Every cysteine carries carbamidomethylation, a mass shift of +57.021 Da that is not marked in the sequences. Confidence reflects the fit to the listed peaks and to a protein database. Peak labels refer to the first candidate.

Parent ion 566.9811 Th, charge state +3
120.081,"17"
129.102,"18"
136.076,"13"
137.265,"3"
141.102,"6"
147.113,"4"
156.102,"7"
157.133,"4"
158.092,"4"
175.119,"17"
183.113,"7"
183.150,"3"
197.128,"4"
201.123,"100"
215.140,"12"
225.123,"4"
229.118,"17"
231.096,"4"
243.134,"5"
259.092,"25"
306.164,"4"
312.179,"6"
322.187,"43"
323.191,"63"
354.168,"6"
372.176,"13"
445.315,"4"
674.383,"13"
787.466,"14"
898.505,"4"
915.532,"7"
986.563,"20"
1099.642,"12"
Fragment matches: y1 147.11; y4 445.32; y6 674.38; y7 787.47; y8 915.53; y9 986.56; y10 1099.64; b2 229.12; y1-18 129.10; y8-17 898.51; a2 201.12; int. IE-28 215.14; int. IE-18 225.12; int. EE-28 231.10; int. IE 243.13; int. EE 259.09; int. IEE-18 354.17; int. IEE 372.18
Rank 1: DIEELLAQINDIGKK
Estimated probability: 99%
Runners-up: none found
Monoisotopic mass: 1697.9200 Da; Bonds covered: 8 of 14; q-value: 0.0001; Residues the ladder does not order: D1-I2, E3-L5, N10-D11, I12-K14

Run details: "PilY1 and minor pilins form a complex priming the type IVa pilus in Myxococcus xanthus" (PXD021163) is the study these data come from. Taxon: Myxococcus xanthus DK 1622. Recorded for this sample: strain: DK1622 derivative. Digestion protease: trypsin. Spectra were acquired on Q Exactive.